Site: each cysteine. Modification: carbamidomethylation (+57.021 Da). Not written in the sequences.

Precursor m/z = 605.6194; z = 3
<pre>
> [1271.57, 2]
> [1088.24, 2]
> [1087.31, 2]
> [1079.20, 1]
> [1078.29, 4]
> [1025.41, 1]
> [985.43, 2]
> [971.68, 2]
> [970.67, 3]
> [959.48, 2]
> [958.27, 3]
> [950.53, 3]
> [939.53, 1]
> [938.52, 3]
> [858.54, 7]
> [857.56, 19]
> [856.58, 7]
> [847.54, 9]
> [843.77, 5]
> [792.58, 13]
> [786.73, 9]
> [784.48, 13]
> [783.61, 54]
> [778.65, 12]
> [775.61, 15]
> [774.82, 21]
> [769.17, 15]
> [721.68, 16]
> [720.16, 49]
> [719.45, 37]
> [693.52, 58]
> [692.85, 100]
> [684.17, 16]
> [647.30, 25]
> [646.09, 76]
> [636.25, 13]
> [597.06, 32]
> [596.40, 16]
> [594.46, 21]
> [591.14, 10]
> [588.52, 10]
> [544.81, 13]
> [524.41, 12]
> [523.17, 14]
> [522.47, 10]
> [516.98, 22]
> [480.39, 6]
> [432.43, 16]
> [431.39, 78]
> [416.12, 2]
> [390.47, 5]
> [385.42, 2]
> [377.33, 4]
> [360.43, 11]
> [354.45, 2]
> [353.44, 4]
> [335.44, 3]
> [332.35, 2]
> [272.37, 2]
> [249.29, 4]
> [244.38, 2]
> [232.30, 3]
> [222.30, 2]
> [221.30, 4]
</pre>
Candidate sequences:
- KGAWYSYEGDNIAQGR (confidence 99%)
Modifications: none
Formula: C80H115N23O26
Calculated mass: 1813.8384 Da
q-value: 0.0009
Stretches of unproven order: K1-S6, G9-N11, G15-R16
Ions assigned: 232.30 y2, 360.43 y3, 416.12 y8^2+, 431.39 y4, 432.43 y4 iso1, 480.39 y9^2+, 588.52 b5-18, 596.40 y11-18^2+, 636.25 b11^2+, 684.17 b12-18^2+, 692.85 b12^2+, 693.52 b6, 719.45 b13-18^2+, 783.61 b14-18^2+, 792.58 b14^2+, 856.58 b7, 985.43 b8

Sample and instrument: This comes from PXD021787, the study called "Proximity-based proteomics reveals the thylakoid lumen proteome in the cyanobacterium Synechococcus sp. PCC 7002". Species listed for the study: Synechococcus sp. and Picosynechococcus sp. PCC 7002. Sample details: strain: PCC 7002; material: cells; medium: A+ medium, 37 °C, continuous light; treatment: biotin-phenol 2.5 mM 30 min then H2O2 10 mM 1 min (APEX2 labelling); extract: streptavidin enrichment of biotinylated proteins, on-bead trypsin digest. enzyme=trypsin. Spectra from Q Exactive HF-X. Expect fragment mass errors of up to 0.5 m/z.